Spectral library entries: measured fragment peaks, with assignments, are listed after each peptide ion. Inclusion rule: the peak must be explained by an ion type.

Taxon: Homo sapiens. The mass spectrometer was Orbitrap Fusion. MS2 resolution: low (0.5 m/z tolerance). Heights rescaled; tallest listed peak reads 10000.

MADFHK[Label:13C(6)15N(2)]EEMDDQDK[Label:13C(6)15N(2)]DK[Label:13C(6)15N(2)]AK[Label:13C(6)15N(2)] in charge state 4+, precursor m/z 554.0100
(175.02,8397) <a2>
(203.09,2392) <b2>
(208.14,2464) <y2-H2O>
(226.14,5996) <y2>
(362.24,4357) <y3>
(477.38,5614) <y4>
(486.44,4047) <y8²⁺>
(613.39,4722) <y5>
(671.23,4498) <y16³⁺>
(679.31,2421) <b11²⁺>
(694.87,6610) <y17³⁺>
(728.47,5697) <y6>
(806.53,6303) <y13²⁺>
(839.40,2370) <a7 or y7-NH3>
(875.37,10000) <y14²⁺>
Confidence in the match: high, 99%

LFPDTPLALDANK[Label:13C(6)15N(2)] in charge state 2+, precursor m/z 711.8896
(137.13,3252) <y1-H2O>
(155.13,1864) <y1>
(233.15,8159) <a2>
(252.09,2024) <y2-NH3>
(261.11,1410) <b2>
(269.13,1149) <y2>
(340.17,2318) <y3 or b3-H2O>
(425.33,1785) <y8²⁺>
(455.19,2372) <y4 or b4-H2O>
(475.76,1079) <y9²⁺>
(568.30,2361) <y5>
(569.32,881) <y5+i>
(639.35,3667) <y6>
(640.34,1071) <y6+i>
(752.39,1715) <y7>
(832.48,840) <y8-NH3>
(849.46,10000) <y8>
(850.46,4792) <y8+i>
(950.51,3452) <y9>
(951.52,2289) <y9+i>
(1065.54,2859) <y10 or b10-H2O>
(1162.57,5127) <y11>
(1163.54,3672) <y11+i>
Confidence in the match: high, 99%

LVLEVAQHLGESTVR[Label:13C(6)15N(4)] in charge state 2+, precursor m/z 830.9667
(185.13,6763) <y1 or a2>
(213.15,7383) <b2>
(284.16,1030) <y2>
(326.25,2449) <b3>
(427.22,1104) <a4>
(455.23,3882) <b4>
(472.24,1945) <y4>
(526.32,1199) <a5>
(554.32,2238) <b5>
(603.85,2434) <y11²⁺>
(658.35,6431) <y6>
(659.33,1740) <y6+i>
(668.58,869) <y12²⁺>
(725.09,4678) <y13²⁺>
(771.40,5234) <y7>
(772.39,1693) <y7+i>
(774.47,1102) <y14²⁺>
(890.42,1815) <b8>
(891.38,2454) <y8-NH3>
(892.39,874) <y8-NH3+i>
(908.44,8584) <y8>
(909.43,2925) <y8+i>
(1019.45,4133) <y9-NH3>
(1020.48,1991) <y9-NH3+i>
(1036.49,5430) <y9>
(1037.52,1970) <y9+i>
(1107.49,10000) <y10>
(1108.50,4836) <y10+i>
(1206.53,4949) <y11>
(1207.55,2656) <y11+i>
(1318.63,875) <y12-NH3>
(1335.59,3328) <y12>
(1336.60,2355) <y12+i>
(1448.67,2593) <y13>
(1449.67,2012) <y13+i>
Confidence in the match: high, 99%

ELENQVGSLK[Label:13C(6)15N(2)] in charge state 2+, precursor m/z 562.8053
(137.11,10000) <y1-H2O>
(155.10,5842) <y1>
(215.16,8587) <a2>
(225.14,2356) <b2-H2O>
(243.09,3434) <b2>
(268.15,1362) <y2>
(337.17,1263) <y3-H2O>
(354.14,1904) <b3-H2O>
(355.13,2245) <y3>
(394.18,1525) <y4-H2O>
(412.24,5540) <y4>
(413.20,1207) <y4+i>
(468.18,1504) <b4-H2O>
(511.34,4188) <y5>
(622.29,2155) <y6-NH3>
(639.34,1343) <y6>
(685.36,2780) <a6>
(753.36,3550) <y7>
(754.38,1298) <y7+i>
(865.44,1148) <y8-NH3>
(882.43,3285) <y8>
(883.39,2047) <y8+i>
Confidence in the match: high, 99%

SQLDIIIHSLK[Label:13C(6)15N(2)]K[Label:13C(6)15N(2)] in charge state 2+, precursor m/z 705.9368
(137.09,3059) <y1-H2O>
(155.13,1849) <y1>
(199.09,2140) <b2-NH3>
(216.10,10000) <b2>
(291.27,1016) <y2>
(329.23,1760) <b3>
(426.28,1071) <b4-H2O>
(427.23,1591) <b4-NH3>
(444.20,2369) <b4>
(474.35,942) <y4-NH3>
(491.40,1522) <y4>
(557.33,1017) <b5>
(598.44,1021) <y10²⁺>
(628.44,3530) <y5>
(670.36,800) <b6>
(741.50,3022) <y6>
(742.49,871) <y6+i>
(854.64,4448) <y7>
(855.58,1237) <y7+i>
(967.68,2347) <y8>
(968.65,923) <y8+i>
(1082.67,4656) <y9>
(1083.69,2490) <y9+i>
(1195.78,3989) <y10>
(1196.76,2466) <y10+i>
Confidence in the match: high, 99%